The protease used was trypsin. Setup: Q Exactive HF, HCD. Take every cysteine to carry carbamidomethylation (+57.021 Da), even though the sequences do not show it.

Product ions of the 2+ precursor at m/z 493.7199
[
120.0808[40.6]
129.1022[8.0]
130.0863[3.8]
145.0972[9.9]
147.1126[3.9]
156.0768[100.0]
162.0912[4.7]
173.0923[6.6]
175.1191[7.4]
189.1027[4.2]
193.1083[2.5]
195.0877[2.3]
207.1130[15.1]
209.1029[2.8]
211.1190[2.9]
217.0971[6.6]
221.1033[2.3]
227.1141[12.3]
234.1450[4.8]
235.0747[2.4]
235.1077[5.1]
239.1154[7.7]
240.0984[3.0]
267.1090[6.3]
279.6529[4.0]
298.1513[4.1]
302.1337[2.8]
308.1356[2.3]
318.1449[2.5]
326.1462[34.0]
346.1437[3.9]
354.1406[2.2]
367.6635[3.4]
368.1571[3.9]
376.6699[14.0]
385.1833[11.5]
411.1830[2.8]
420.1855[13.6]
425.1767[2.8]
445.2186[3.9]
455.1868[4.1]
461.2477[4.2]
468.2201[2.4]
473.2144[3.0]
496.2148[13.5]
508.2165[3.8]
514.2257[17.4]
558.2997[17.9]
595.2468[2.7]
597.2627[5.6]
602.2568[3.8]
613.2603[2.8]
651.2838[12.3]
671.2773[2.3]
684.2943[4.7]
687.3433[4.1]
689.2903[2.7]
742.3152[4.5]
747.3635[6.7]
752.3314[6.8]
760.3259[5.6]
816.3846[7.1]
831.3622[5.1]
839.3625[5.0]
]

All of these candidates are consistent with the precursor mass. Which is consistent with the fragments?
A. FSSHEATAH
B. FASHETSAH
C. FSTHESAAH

Answer: C (FSTHESAAH). The b and y ions that match come to 9 for A, 6 for B and 17 for C.

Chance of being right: 99%
Ion assignments: 120.0808 [immonium F]; 156.0768 [y1+]; 207.1130 [a2+]; 209.1029 [y2-H2O+]; 211.1190 [int. TH-CO]; 217.0971 [b2-H2O+]; 221.1033 [int. TH-H2O]; 227.1141 [y2+]; 235.1077 [b2+]; 239.1154 [int. TH]; 267.1090 [int. HE]; 298.1513 [y3+]; 318.1449 [b3-H2O+]; 326.1462 [y6++]; 354.1406 [int. HES]; 367.6635 [y7-H2O++]; 368.1571 [int. THE]; 376.6699 [y7++]; 385.1833 [y4+]; 411.1830 [y8-H2O++]; 420.1855 [y8++]; 425.1767 [int. HESA]; 445.2186 [a4+]; 455.1868 [int. STHE]; 473.2144 [b4+]; 496.2148 [y5-H2O+]; 514.2257 [y5+]; 602.2568 [b5+]; 651.2838 [y6+]; 671.2773 [b6-H2O+]; 689.2903 [b6+]; 742.3152 [b7-H2O+]; 752.3314 [y7+]; 760.3259 [b7+]; 831.3622 [b8+]; 839.3625 [y8+]